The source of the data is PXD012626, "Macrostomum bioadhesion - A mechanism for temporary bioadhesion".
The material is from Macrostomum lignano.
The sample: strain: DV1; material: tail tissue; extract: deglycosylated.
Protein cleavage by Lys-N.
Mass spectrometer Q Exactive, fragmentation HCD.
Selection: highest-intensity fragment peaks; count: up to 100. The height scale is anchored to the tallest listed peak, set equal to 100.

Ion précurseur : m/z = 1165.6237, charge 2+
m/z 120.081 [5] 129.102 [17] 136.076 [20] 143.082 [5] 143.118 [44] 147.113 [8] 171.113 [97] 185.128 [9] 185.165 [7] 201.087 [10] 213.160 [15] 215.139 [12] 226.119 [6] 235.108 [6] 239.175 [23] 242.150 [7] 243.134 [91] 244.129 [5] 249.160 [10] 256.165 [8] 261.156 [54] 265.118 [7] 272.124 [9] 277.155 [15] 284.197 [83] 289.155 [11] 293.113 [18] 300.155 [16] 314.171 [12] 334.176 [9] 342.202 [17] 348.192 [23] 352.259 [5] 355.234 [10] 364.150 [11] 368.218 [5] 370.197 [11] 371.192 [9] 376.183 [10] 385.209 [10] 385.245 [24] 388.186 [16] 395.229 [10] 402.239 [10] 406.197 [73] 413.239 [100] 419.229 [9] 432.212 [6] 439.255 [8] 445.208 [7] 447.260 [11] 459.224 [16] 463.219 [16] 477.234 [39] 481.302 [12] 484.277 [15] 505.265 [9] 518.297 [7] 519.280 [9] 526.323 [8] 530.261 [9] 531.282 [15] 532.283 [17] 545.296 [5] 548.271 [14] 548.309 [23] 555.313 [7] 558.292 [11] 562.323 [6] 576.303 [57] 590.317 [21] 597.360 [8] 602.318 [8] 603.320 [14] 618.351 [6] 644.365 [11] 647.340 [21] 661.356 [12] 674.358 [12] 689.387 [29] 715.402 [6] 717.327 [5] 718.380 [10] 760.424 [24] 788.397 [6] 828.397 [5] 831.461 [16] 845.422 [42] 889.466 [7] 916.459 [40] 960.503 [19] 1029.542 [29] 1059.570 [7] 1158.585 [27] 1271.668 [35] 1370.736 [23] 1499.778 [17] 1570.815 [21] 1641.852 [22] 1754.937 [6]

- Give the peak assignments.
  147.113 → y(1)+ +K
261.156 → y(2)+ +N
376.183 → y(3)+ +D
532.283 → y(4)+ +R
603.320 → y(5)+ +A
674.358 → y(6)+ +A
788.397 → y(7)+ +N
845.422 → y(8)+ +G
916.459 → y(9)+ +A
1029.542 → y(10)+ +L
1158.585 → y(11)+ +E
1271.668 → y(12)+ +L
1370.736 → y(13)+ +V
1499.778 → y(14)+ +E
1570.815 → y(15)+ +A
1641.852 → y(16)+ +A
1754.937 → y(17)+ +L
171.113 → b(2)+ +AV
284.197 → b(3)+ +L
413.239 → b(4)+ +E
576.303 → b(5)+ +Y
689.387 → b(6)+ +L
760.424 → b(7)+ +A
831.461 → b(8)+ +A
960.503 → b(9)+ +E
1059.570 → b(10)+ +V
129.102 → y(1)-H2O+
244.129 → y(2)-NH3+
828.397 → y(8)-NH3+
395.229 → b(4)-H2O+
558.292 → b(5)-H2O+
143.118 → a(2)+
385.245 → a(4)+
548.309 → a(5)+
143.082 → internal-AA
185.128 → internal-LA
185.165 → internal-VL-CO
201.087 → internal-AE
213.160 → internal-VL
215.139 → internal-LE-CO
242.150 → internal-LAG
243.134 → internal-LE
249.160 → internal-YL-CO
256.165 → internal-LAA
265.118 → internal-EY-CO
272.124 → internal-AAE
277.155 → internal-YL
293.113 → internal-EY
300.155 → internal-AEV
314.171 → internal-ELA
342.202 → internal-VLE
348.192 → internal-YLA
371.192 → internal-AAEV
385.209 → internal-LAAE
388.186 → internal-LEY-H2O
406.197 → internal-LEY
419.229 → internal-YLAA
477.234 → internal-EYLA
505.265 → internal-VLEY
519.280 → internal-LEYL
136.076 → imm(Y)

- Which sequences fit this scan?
  AVLEYLAAEVLELAGNAARDNK (near certain, 99%)

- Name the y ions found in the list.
  y1, y2, y3, y4, y5, y6, y7, y8, y9, y10, y11, y12, y13, y14, y15, y16 and y17.